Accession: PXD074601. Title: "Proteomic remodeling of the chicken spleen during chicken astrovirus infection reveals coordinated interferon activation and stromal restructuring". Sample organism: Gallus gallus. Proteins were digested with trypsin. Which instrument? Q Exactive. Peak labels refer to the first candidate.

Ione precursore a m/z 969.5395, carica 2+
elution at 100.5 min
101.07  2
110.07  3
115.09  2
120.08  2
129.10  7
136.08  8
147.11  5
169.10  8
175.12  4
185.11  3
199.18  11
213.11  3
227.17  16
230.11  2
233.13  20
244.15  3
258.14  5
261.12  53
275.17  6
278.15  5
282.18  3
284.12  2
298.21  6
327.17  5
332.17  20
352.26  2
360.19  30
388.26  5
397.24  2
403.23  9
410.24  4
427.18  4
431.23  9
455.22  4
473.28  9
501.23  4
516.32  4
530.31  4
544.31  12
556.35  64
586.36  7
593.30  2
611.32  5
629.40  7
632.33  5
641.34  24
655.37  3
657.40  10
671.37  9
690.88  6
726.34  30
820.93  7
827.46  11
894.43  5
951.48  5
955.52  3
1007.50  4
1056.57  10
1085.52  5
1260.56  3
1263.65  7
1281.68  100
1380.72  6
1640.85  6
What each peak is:
mz,ion
101.07,Imm-Q
129.10,y1-H2O
136.08,Imm-Y
147.11,y1
169.10,internal-AP
199.18,a2
227.17,b2
230.11,internal-QT
233.13,internal-PY-CO
258.14,y2-NH3
261.12,internal-PY
275.17,y2
282.18,internal-LAP
284.12,internal-DPA
298.21,b3
327.17,internal-PQT
360.19,internal-PYV
388.26,y3
410.24,internal-PALQ
431.23,internal-APYV
455.22,internal-PQTQ
556.35,y5
629.40,a6
641.34,y12++
657.40,b6
671.37,y6
690.88,y13++
820.93,y15++
827.46,y8
955.52,y9
1056.57,y10
1281.68,y12
Suggested sequence: LLAPYVPQTQGVDPALQK 99%
Modifications: none
Formula: C89H144N22O26
Precursor mass error: +1.2 ppm
Bond coverage: 12 of 17
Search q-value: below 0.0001
Observed mass: 1937.064 Da
Order not shown by the fragments: P4-Y5, P7-Q8, G11-V12, P14-A15